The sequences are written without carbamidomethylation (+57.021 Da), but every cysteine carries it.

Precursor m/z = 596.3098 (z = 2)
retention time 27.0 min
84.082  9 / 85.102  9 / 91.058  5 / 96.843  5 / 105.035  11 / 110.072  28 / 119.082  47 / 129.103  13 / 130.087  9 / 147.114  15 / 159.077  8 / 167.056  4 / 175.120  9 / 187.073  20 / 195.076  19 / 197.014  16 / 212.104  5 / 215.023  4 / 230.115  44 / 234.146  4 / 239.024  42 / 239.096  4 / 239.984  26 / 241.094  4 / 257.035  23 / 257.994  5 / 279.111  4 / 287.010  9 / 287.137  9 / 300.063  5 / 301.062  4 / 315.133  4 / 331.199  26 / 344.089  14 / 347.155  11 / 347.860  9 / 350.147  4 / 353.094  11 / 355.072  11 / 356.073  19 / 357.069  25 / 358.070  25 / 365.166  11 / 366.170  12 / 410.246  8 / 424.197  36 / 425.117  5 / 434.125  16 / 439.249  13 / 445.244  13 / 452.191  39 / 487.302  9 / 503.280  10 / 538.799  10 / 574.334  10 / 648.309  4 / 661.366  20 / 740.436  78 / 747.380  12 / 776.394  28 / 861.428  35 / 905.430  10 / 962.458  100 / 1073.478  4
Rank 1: DAAGHPVVNPSK (very strong, 99%)
Modifications: none
Monoisotopic mass: 1190.6044 Da
Precursor mass error: +0.6 ppm
Explained intensity: 41%
Precursor neutral mass: 1190.605 Da
Fragment annotation: 84.082 [imm(K-NH3)], 110.072 [imm(H)], 129.103 [y1-H2O], 130.087 [y1-NH3], 147.114 [y1], 159.077 [a2], 187.073 [b2], 230.115 [a3], 234.146 [y2], 315.133 [b4], 331.199 [y3], 410.246 [PVVN internal], 424.197 [a5], 439.249 [y8(2+)], 445.244 [y4], 452.191 [b5], 503.280 [y10(2+)], 538.799 [y11(2+)], 648.309 [b7], 740.436 [y7], 747.380 [b8], 861.428 [b9]
Likely interfering peptide: TQGEDSSAQLR (2+, m/z 596.28): 175.120 [y1], 287.137 [b3], 487.302 [y4], 574.334 [y5], 661.366 [y6], 776.394 [y7], 962.458 [y9]

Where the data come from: Proteolysis was carried out with trypsin. Data acquired on Q Exactive.